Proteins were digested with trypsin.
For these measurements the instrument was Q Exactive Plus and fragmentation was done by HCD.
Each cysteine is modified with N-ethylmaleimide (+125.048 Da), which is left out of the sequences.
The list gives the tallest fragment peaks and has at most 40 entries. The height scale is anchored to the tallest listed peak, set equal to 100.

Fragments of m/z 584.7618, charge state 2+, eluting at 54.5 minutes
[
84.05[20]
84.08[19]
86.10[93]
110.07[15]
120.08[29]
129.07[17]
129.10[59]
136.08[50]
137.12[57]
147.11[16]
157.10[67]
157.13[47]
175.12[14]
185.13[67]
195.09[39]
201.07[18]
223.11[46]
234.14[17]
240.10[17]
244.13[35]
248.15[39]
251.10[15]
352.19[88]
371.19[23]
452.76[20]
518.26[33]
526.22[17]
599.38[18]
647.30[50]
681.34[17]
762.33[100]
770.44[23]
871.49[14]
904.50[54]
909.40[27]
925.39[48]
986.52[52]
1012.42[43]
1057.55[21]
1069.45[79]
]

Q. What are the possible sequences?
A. VGSYDEFADR[Label:13C(6)15N(4)]
Confidence: 99%

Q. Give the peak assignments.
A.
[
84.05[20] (imm. E-H2O)
84.08[19] (unknown)
86.10[93] (unknown)
110.07[15] (unknown)
120.08[29] (imm. F)
129.07[17] (unknown)
129.10[59] (a2)
136.08[50] (imm. Y)
137.12[57] (unknown)
147.11[16] (unknown)
157.10[67] (b2)
157.13[47] (unknown)
175.12[14] (unknown)
185.13[67] (y1)
195.09[39] (unknown)
201.07[18] (unknown)
223.11[46] (int SY-CO)
234.14[17] (unknown)
240.10[17] (unknown)
244.13[35] (b3)
248.15[39] (unknown)
251.10[15] (int SY)
352.19[88] (unknown)
371.19[23] (y3)
452.76[20] (unknown)
518.26[33] (y4)
526.22[17] (y9-H2O++)
599.38[18] (unknown)
647.30[50] (y5)
681.34[17] (unknown)
762.33[100] (y6)
770.44[23] (unknown)
871.49[14] (unknown)
904.50[54] (unknown)
909.40[27] (unknown)
925.39[48] (y7)
986.52[52] (unknown)
1012.42[43] (y8)
1057.55[21] (unknown)
1069.45[79] (y9)
]

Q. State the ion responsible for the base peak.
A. You are looking at y6 at m/z 762.33, which corresponds to the last 6 residues (DEFADR), charge 1+.

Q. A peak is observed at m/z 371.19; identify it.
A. The peak at m/z 371.19 is the ion y3, which here means the last 3 residues (ADR), charge 1+.

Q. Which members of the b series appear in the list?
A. b2 and b3.